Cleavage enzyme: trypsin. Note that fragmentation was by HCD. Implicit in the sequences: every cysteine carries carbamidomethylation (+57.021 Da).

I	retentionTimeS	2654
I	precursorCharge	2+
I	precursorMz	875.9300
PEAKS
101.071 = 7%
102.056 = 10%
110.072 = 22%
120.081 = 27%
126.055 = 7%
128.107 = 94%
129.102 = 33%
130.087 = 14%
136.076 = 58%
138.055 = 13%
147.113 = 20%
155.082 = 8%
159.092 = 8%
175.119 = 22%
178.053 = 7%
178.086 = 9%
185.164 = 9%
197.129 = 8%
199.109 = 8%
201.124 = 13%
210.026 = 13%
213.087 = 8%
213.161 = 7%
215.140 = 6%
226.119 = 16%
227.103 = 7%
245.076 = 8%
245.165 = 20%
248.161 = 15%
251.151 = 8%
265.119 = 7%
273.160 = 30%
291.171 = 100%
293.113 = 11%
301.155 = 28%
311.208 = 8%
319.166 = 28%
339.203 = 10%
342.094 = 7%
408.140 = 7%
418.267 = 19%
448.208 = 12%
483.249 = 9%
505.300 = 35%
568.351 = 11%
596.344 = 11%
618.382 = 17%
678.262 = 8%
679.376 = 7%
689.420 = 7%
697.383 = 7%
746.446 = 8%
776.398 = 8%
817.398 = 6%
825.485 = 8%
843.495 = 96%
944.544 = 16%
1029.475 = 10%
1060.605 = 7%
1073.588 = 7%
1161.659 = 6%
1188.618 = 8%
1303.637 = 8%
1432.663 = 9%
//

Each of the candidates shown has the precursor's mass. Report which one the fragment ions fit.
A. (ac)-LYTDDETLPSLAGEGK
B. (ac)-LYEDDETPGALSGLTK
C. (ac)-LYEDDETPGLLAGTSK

It is B, (ac)-LYEDDETPGALSGLTK.

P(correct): 90%
Ions assigned:
- 102.056: immonium E
- 128.107: a(1)
- 129.102: y(1)-H2O
- 130.087: y(1)-NH3
- 136.076: immonium Y
- 147.113: y(1)
- 155.082: int PG
- 197.129: int LT-H2O
- 199.109: int TP
- 201.124: int LS
- 215.140: int LT
- 226.119: int PGA
- 245.076: int ED
- 248.161: y(2)
- 265.119: int YE-CO
- 291.171: a(2)
- 293.113: int YE
- 301.155: b(2)-H2O
- 319.166: b(2)
- 339.203: int PGAL
- 408.140: int YED
- 418.267: y(4)
- 448.208: b(3)
- 505.300: y(5)
- 618.382: y(6)
- 678.262: b(5)
- 689.420: y(7)
- 746.446: y(8)
- 825.485: y(9)-H2O
- 843.495: y(9)
- 944.544: y(10)
- 1073.588: y(11)
- 1188.618: y(12)
- 1303.637: y(13)